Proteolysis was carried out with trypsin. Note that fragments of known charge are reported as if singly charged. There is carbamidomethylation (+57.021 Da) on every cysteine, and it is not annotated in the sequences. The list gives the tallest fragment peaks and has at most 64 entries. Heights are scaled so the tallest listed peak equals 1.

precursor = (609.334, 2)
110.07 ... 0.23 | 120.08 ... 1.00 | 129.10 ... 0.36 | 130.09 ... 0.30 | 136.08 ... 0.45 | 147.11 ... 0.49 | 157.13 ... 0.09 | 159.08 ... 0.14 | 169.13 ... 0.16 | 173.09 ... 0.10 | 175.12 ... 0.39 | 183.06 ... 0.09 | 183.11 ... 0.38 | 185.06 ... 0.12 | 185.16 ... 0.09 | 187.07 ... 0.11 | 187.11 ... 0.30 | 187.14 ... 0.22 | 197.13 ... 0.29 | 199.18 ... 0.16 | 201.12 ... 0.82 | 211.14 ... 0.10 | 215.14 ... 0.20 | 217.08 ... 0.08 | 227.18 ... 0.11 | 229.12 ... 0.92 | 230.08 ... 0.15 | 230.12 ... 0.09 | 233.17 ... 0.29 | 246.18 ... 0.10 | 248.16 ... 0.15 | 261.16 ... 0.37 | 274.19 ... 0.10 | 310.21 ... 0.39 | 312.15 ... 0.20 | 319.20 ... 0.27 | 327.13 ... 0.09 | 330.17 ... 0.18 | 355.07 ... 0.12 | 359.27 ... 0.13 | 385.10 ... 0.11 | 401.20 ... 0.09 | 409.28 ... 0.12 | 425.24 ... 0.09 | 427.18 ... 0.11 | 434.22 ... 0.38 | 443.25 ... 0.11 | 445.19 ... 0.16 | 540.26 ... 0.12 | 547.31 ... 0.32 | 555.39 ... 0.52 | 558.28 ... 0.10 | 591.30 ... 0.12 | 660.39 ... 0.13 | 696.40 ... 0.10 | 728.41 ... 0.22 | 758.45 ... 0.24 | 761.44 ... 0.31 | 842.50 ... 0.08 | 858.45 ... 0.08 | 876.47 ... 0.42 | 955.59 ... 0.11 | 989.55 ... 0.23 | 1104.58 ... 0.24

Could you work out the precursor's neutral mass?
1216.653 Da = 2 × (m/z − 1.00728).

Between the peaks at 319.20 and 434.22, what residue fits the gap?
Measured gap 115.02 versus residue mass 115.03: a match to aspartate (D).

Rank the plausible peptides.
IDLDTIIDATK
Posterior probability: 99%

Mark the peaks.
129.10 -> y1-H2O, 130.09 -> y1-NH3, 147.11 -> y1, 201.12 -> a2, 229.12 -> b2, 248.16 -> y2, 312.15 -> int LDT-H2O, 319.20 -> y3, 330.17 -> int LDT, 401.20 -> int IDAT, 434.22 -> y4, 443.25 -> int LDTI, 445.19 -> int DLDT, 540.26 -> b5-H2O, 547.31 -> y5, 558.28 -> b5, 660.39 -> y6, 761.44 -> y7, 858.45 -> y8-H2O, 876.47 -> y8, 989.55 -> y9, 1104.58 -> y10

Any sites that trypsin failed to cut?
Count: 0.

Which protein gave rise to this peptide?
[histone H3]-lysine(4) N-trimethyltransferase (LOC118274518, A0A9R0EX49, Spodoptera frugiperda), residues 1466 to 1476; number of other genes with the same peptide: 2.

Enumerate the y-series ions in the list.
y1, y2, y3, y4, y5, y6, y7, y8, y9 and y10.

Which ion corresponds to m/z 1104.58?
The peak at m/z 1104.58 belongs to y10, i.e. the last 10 residues (DLDTIIDATK), charge 1+.